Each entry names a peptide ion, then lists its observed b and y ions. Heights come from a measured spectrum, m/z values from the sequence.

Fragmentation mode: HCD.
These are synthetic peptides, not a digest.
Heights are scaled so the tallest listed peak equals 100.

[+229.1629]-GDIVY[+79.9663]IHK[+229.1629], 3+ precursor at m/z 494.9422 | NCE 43
[402.219, 100] = b2
[376.276, 93] = y1
[515.303, 86] = b3
[614.371, 76] = b4
[513.335, 62] = y2
[257.171, 40] = y2++
[857.401, 22] = b5
[626.419, 11] = y3
[869.448, 6] = y4
[970.485, 6] = b6

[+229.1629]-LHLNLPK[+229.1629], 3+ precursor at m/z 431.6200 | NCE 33
[354.224, 100] = b4++
[473.328, 83] = y2
[480.313, 41] = b2
[237.168, 24] = y2++
[376.276, 21] = y1
[297.202, 17] = b3++
[240.660, 16] = b2++
[343.254, 10] = b1
[410.766, 7] = b5++
[707.440, 7] = b4
[593.397, 5] = b3
[586.413, 3] = y3
[700.456, 3] = y4
[820.524, 1] = b5

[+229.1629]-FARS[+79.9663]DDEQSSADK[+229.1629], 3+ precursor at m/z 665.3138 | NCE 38
[376.276, 100] = y1
[501.218, 74] = b6++
[491.303, 45] = y2
[736.404, 44] = y5
[562.340, 43] = y3
[649.372, 43] = y4
[443.705, 42] = b5++
[565.740, 21] = b7++
[302.692, 20] = b3++
[386.191, 19] = b4++
[629.769, 19] = b8++
[993.505, 18] = y7
[448.276, 12] = b2
[864.462, 11] = y6
[377.239, 9] = b1
[1108.532, 7] = y8
[809.833, 6] = b12++
[1223.559, 3] = y9
[281.674, 2] = y3++
[325.190, 2] = y4++
[604.377, 2] = b3
[673.285, 2] = b9++
[1001.429, 1] = b6

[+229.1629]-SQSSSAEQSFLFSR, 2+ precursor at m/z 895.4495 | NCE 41
[175.119, 100] = y1
[317.202, 87] = b1
[906.437, 74] = b7
[777.394, 72] = b6
[706.357, 68] = b5
[445.261, 57] = b2
[532.293, 43] = b3
[619.325, 40] = b4
[884.462, 33] = y7
[262.151, 29] = y2
[409.219, 26] = y3
[1034.495, 26] = b8
[1121.527, 24] = b9
[522.303, 22] = y4
[756.404, 19] = y6
[669.372, 17] = y5
[1345.638, 14] = y12
[1084.542, 12] = y9
[1258.606, 11] = y11
[1171.574, 10] = y10
[1013.505, 8] = y8
[1268.596, 7] = b10
[1615.780, 7] = b13
[1473.697, 5] = y13
[1381.680, 2] = b11

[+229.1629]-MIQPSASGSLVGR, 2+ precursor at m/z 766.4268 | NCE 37
[930.500, 100] = y10
[361.211, 84] = b1
[602.353, 71] = b3
[474.295, 58] = b2
[1171.643, 38] = y12
[1058.559, 30] = y11
[175.119, 22] = y1
[1088.561, 13] = b9
[833.448, 10] = y9
[675.378, 8] = y7
[857.475, 8] = b6
[1201.645, 8] = b10
[232.140, 7] = y2
[746.416, 7] = y8
[786.438, 7] = b5
[331.209, 6] = y3
[588.346, 6] = y6
[944.507, 5] = b7
[1001.529, 4] = b8
[465.754, 2] = y10++
[531.325, 2] = y5
[1300.713, 2] = b11

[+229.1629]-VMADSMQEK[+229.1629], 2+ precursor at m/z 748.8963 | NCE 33
[646.343, 100] = b4
[1168.554, 91] = y8
[329.239, 87] = b1
[851.449, 70] = y5
[376.276, 64] = y1
[1037.513, 50] = y7
[460.279, 42] = b2
[1121.517, 35] = b8
[966.476, 32] = y6
[505.318, 29] = y2
[733.375, 29] = b5
[992.474, 28] = b7
[633.377, 27] = y3
[864.416, 23] = b6
[531.316, 14] = b3
[764.417, 9] = y4

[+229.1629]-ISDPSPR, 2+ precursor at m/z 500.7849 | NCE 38
[456.257, 100] = y4
[545.313, 82] = b3
[175.119, 7] = y1
[343.254, 5] = b1
[430.286, 5] = b2
[272.172, 4] = y2
[729.398, 4] = b5
[359.204, 1] = y3